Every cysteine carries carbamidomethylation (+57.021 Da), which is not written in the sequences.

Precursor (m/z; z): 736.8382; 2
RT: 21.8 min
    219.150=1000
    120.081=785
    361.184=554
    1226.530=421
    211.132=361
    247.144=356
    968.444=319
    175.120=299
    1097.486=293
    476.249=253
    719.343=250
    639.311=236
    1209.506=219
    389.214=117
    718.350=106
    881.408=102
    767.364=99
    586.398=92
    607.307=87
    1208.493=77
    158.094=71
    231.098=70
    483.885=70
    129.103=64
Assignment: FVEESNQYSNQK (prob. 99%)
Mods: none
Mass error: +2.7 ppm
Share of listed intensity explained: 68%
Bond coverage: 8 of 11
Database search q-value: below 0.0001
Organism: Brucella abortus
Residues whose order the peaks leave open: F1-V2, N10-K12
Peak identities:
m/z 120.081: immonium F
m/z 129.103: y(1)-H2O
m/z 219.150: a(2)
m/z 247.144: b(2)
m/z 389.214: y(3)
m/z 476.249: y(4)
m/z 639.311: y(5)
m/z 767.364: y(6)
m/z 881.408: y(7)
m/z 968.444: y(8)
m/z 1097.486: y(9)
m/z 1209.506: y(10)-NH3
m/z 1226.530: y(10)

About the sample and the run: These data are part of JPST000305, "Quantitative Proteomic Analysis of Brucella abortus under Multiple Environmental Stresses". Taxonomy: Brucella abortus. Sample conditions: strain: 104-M; material: cells. Digested with trypsin. Tandem mass spectra were obtained on Q Exactive.